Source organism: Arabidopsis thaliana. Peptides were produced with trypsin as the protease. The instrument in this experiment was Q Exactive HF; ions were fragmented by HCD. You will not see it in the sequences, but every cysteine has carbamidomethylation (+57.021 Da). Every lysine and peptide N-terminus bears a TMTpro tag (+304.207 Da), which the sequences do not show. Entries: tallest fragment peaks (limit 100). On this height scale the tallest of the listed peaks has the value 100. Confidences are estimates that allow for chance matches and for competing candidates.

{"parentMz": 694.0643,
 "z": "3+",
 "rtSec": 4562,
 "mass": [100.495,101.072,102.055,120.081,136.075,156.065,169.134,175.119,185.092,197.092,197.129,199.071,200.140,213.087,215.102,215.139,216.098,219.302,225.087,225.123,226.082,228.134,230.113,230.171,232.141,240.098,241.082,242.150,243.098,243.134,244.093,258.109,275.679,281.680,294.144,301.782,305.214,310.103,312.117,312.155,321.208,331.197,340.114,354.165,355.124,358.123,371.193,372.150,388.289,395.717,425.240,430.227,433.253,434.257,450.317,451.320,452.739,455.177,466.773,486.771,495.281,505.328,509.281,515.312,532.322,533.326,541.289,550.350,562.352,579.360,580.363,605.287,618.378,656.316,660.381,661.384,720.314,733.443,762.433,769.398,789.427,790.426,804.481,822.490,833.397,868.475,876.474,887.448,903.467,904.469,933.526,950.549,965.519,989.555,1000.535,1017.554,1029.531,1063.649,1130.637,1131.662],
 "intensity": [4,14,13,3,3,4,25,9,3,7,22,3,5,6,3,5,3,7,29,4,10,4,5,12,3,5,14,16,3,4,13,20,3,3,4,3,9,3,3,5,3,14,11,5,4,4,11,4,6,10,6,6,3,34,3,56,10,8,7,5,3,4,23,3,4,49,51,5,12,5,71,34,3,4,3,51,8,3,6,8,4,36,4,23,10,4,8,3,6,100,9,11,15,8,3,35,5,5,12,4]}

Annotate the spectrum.
b5+ (904.469); y2+ (580.363); y1+ (451.320); b3+ (661.384); b2+ (533.326); b4+ (790.426); b6+ (1017.554); b1+ (434.257); y4+ (822.490); int. QE (258.109); int. LQ (242.150); Imm-Q (101.072); int. EN (244.093); Imm-E (102.055); y2-H2O+ (562.352); b7+ (1130.637); y5+ (950.549); int. LQE (371.193); int. EN-H2O (226.082); y5-NH3+ (933.526); cleaved tag (305.214); a6+ (989.555); a5+ (876.474); y5-H2O++ (466.773); a4+ (762.433); int. VQ-CO (200.140); int. QE-H2O (240.098); int. EI-CO (215.139); int. QE-CO (230.113); int. VQ (228.134); y4-H2O+ (804.481); y6++ (532.322); int. EI-H2O (225.123); int. EI (243.134); a2+ (505.328); int. QEN (372.150); b2-H2O+ (515.312); int. EN-CO (216.098); b5-NH3+ (887.448); b6-NH3+ (1000.535); y2-H2O++ (281.680)

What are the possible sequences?
EVQENILQEIEK (confidence 0.99)

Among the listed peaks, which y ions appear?
y1, y2, y4, y5 and y6.

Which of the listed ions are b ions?
b1, b2, b3, b4, b5, b6 and b7.